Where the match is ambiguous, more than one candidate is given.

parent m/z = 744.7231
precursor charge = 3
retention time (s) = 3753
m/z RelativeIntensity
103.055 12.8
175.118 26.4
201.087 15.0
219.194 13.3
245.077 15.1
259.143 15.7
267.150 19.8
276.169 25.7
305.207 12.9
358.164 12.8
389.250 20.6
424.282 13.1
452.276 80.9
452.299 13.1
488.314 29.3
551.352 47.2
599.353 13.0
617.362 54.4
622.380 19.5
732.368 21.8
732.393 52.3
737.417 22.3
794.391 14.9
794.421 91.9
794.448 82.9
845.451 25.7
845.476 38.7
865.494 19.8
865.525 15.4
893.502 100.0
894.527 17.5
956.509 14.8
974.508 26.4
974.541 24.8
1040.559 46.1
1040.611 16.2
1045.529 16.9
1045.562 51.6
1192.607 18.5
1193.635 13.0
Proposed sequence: (+304.21)-FVADGVFFAELN(+0.98)EVLTR (99%)
Mods: an iTRAQ 8-plex tag on the N-terminus and deamidation on N12; Chemical formula: C97[13C]7H158N23[15N]O30; Monoisotopic mass: 2231.1781 Da; Explained intensity: 70%; Bonds covered: 16 of 16; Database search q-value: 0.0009; Residues whose order the peaks leave open: none
Fragment assignments:
175.118: y1
201.087: internal AE
245.077: internal N(+0.98)E
259.143: y2-NH3
276.169: y2
389.250: y3
424.282: a1
452.276: b1
488.314: y4
551.352: b2
599.353: y5-H2O
617.362: y5
622.380: b3
732.393: y6
737.417: b4
794.448: b5
845.476: y7
893.502: b6
956.509: y8-H2O
974.508: y8
1040.559: b7
1045.562: y9
1192.607: y10

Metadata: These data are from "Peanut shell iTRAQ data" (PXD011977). Sampled organism(s): Arachis hypogaea. Sample details: run type: fraction series; material: shell; extract: high-pH reversed-phase peptide fraction; itraq channels: mixed treatment conditions. Proteins were subjected to digestion with trypsin. The instrument was TripleTOF 5600.